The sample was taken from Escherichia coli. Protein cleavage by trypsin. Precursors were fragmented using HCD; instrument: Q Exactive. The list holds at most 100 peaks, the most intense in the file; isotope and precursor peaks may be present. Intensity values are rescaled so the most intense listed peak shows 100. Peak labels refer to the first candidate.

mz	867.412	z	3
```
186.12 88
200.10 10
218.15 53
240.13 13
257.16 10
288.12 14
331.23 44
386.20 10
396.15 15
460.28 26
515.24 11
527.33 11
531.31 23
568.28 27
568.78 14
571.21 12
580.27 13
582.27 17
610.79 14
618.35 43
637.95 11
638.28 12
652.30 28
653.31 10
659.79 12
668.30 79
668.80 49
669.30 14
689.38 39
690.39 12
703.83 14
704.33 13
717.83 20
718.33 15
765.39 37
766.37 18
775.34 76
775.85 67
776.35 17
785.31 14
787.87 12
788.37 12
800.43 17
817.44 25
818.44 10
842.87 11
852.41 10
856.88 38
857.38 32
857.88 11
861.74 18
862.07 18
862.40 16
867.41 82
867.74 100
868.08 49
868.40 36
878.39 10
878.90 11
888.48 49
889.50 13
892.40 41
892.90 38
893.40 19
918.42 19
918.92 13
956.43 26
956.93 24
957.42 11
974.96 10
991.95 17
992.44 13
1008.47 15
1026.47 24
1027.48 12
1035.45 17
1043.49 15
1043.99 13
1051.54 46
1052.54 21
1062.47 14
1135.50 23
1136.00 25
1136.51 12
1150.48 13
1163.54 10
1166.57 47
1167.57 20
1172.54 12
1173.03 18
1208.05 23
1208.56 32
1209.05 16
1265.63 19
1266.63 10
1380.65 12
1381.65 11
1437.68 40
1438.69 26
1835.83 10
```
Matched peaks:
y2: 218.15
y3: 331.23
y4: 460.28
y5: 531.31
y6: 618.35
y7: 689.38
y8: 817.44
y9: 888.48
y10: 1051.54
y11: 1166.57
y12: 1265.63
y13: 1380.65
y14: 1437.68
y15++: 787.87
y18: 1835.83
y18++: 918.42
y19++: 974.96
y20++: 1043.49
y22++: 1172.54
y23++: 1208.05
b1: 186.12
b2: 257.16
b3: 386.20
b4: 515.24
b5: 652.30
b6: 765.39
b7: 852.41
b10: 1163.54
b10++: 582.27
b11++: 610.79
b12++: 668.30
b13++: 717.83
b14++: 775.34
b15++: 856.88
b16++: 892.40
b17++: 956.43
b18++: 991.95
b19++: 1035.45
b21++: 1135.50
b2-NH3: 240.13
b9-H2O: 1008.47
b12-NH3++: 659.79
b20-NH3++: 1062.47
precursor-NH3+++: 861.74
precursor+++: 867.41
internal AQ: 200.10
internal SAE: 288.12
internal EEH: 396.15
b5 isotope: 653.31
b12++ isotope: 668.80
b12++ 2nd isotope: 669.30
y7 isotope: 690.39
b13++ isotope: 718.33
b14++ isotope: 775.85
b14++ 2nd isotope: 776.35
y15++ isotope: 788.37
y8 isotope: 818.44
b15++ isotope: 857.38
b15++ 2nd isotope: 857.88
precursor-NH3+++ isotope: 862.07
precursor-NH3+++ 2nd isotope: 862.40
precursor+++ isotope: 867.74
precursor+++ 2nd isotope: 868.08
precursor+++ 3rd isotope: 868.40
b16++ isotope: 892.90
b16++ 2nd isotope: 893.40
y18++ isotope: 918.92
b17++ isotope: 956.93
b17++ 2nd isotope: 957.42
b18++ isotope: 992.44
y20++ isotope: 1043.99
y10 isotope: 1052.54
b21++ isotope: 1136.00
b21++ 2nd isotope: 1136.51
y11 isotope: 1167.57
y22++ isotope: 1173.03
y23++ isotope: 1208.56
y23++ 2nd isotope: 1209.05
y12 isotope: 1266.63
y13 isotope: 1381.65
y14 isotope: 1438.69
Matches: {"(cam)-KAEEHISSSHGDVDYAQASAELAK": "75%", "K(cam)AEEHISSSHGDVDYAQASAELAK": "15%"}
Protein's organism: Escherichia coli | Measured neutral mass: 2599.214 Da